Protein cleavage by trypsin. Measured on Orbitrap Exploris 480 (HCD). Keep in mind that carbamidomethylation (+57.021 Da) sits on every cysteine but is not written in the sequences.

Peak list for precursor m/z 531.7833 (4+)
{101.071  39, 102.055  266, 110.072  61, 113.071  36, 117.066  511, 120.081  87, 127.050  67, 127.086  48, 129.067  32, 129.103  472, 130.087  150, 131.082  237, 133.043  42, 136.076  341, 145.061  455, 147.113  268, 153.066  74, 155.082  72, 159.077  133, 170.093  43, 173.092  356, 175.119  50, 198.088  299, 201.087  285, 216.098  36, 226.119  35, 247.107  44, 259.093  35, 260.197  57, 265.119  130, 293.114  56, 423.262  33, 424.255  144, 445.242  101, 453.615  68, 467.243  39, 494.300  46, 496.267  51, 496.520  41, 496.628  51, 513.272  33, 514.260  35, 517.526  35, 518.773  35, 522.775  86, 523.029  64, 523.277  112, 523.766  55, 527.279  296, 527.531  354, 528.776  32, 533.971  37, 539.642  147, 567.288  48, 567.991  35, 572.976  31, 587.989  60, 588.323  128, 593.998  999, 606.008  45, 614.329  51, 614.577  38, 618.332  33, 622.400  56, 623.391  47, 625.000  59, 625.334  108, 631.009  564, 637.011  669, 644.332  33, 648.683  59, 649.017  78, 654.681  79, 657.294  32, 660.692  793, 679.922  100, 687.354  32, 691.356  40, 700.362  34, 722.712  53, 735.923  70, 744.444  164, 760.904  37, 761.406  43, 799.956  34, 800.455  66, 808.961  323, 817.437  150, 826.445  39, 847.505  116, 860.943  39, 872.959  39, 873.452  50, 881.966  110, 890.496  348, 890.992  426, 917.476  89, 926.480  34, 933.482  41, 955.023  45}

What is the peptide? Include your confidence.
GSAEYEELRKNPQKAYLK (99%)

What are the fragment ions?
594.00 = y14^3+ | 660.69 = y16^3+ | 637.01 = y15^3+ | 117.07 = a2 | 129.10 = y1-18 | 145.06 = b2 | 890.99 = y14^2+ M+1 | 173.09 = internal-AE-28 | 527.53 = precursor-17^4+ | 890.50 = y14^2+ | 136.08 = immonium Y | 808.96 = y13^2+ | 198.09 = b3-18 | 527.28 = precursor-18^4+ | 201.09 = internal-AE | 147.11 = y1 | 102.06 = immonium E | 131.08 = internal-SA-28 | 744.44 = y12^2+ | 130.09 = y1-17 | 539.64 = y13^3+ | 424.26 = y7^2+ | 159.08 = internal-SA | 265.12 = internal-EY-28 | 847.51 = y7 | 679.92 = y11^2+ | 735.92 = y12-17^2+ | 453.62 = y11^3+ | 127.05 = b2-18 | 800.46 = y13-17^2+ | 260.20 = y2 | 293.11 = internal-EY | 496.63 = y12^3+ | 494.30 = y4 | 955.02 = y15^2+ | 101.07 = immonium Q | 216.10 = b3 | 226.12 = internal-PQ | 259.09 = internal-EE | 517.53 = y17^4+ | 799.96 = y13-18^2+ | 423.26 = y3